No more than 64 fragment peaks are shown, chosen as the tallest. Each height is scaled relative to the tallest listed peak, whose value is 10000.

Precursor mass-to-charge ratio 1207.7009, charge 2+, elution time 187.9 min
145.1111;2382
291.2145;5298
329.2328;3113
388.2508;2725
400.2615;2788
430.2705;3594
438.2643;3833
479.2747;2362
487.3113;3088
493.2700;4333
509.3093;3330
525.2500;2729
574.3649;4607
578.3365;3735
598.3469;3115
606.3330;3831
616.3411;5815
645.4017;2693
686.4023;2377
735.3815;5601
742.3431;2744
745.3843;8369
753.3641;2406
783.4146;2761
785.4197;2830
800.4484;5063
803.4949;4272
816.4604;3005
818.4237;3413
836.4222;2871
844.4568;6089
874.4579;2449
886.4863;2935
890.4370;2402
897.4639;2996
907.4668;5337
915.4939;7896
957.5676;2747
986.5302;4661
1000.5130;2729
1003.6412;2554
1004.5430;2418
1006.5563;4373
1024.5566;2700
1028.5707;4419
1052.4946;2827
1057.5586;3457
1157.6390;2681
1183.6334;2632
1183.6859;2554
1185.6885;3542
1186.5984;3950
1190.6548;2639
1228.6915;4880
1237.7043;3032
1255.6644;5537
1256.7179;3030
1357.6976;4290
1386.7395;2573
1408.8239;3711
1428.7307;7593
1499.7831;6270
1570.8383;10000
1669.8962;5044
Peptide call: (itraq4)-YANLETAVYELTVGTAGLIK(itraq4)
How sure: 0.90
Modified residues: an iTRAQ 4-plex tag on the N-terminus and an iTRAQ 4-plex tag on K20; Formula: C105[13C]6H180N24[15N]2O33; Precursor mass error: +21.7 ppm; Bonds covered: 8 of 19; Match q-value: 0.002; Source protein: Phosphoenolpyruvate carboxylase (ppc, A0A2W1K3S2); Species: Acidithiobacillus ferrooxidans; Neutral mass: 2413.387 Da; Order not fixed by the main ion series: Y1-L4, Y9-L11, T12-V13, G14-I19
Explained peaks:
145.1111  cleaved tag
291.2145  y1+
606.3330  b4+
735.3815  b5+
803.4949  y7+
818.4237  b6-H2O+
836.4222  b6+
890.4370  b7-NH3+
907.4668  b7+
1003.6412  y9+
1408.8239  y12+

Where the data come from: In terms of species, the sample is from Acidithiobacillus ferrooxidans ATCC 53993. Sample details: strain: ATCC 53993; material: cells; itraq mix: control (114), adapted to 100 mM CdSO4 (115), 60 min shock in 75 mM CdSO4 (116). Proteolysis was carried out with trypsin. Mass spectrometer used: TripleTOF 5600.